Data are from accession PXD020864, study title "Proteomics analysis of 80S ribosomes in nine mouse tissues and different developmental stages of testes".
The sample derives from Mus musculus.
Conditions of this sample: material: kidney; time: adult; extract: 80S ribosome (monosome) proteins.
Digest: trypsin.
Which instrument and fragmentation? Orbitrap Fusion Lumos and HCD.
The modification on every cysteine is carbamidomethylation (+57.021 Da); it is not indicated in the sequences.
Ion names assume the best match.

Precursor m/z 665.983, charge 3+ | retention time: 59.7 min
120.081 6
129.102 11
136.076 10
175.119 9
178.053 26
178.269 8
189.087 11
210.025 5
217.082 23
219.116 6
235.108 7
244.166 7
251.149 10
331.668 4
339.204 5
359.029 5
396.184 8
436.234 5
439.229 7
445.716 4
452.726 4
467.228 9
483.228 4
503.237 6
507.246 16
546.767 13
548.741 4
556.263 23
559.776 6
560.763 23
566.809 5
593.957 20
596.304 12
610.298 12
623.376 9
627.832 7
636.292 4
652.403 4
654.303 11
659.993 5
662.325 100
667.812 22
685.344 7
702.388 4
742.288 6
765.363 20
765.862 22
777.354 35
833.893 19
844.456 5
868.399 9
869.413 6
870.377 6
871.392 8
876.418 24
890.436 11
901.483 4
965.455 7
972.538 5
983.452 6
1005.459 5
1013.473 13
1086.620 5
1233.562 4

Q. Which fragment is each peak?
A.
175.119	y1
436.234	y3
662.325	y5
331.668	y5 2+
777.354	y6
876.418	y7
1013.473	y8
507.246	y8 2+
627.832	y10 2+
685.344	y11 2+
765.363	y12 2+
833.893	y13 2+
556.263	y13 3+
890.436	y14 2+
593.957	y14 3+
217.082	b2
467.228	b4
742.288	b6
870.377	b7
983.452	b8
560.763	b9 2+
610.298	b10 2+
667.812	b11 2+
965.455	b8-H2O
483.228	b8-H2O 2+
189.087	a2
439.229	a4
251.149	int LH
120.081	F immonium
765.862	y12 2+ 13C

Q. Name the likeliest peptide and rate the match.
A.
1. SELHCDKLHVDPENFR 99%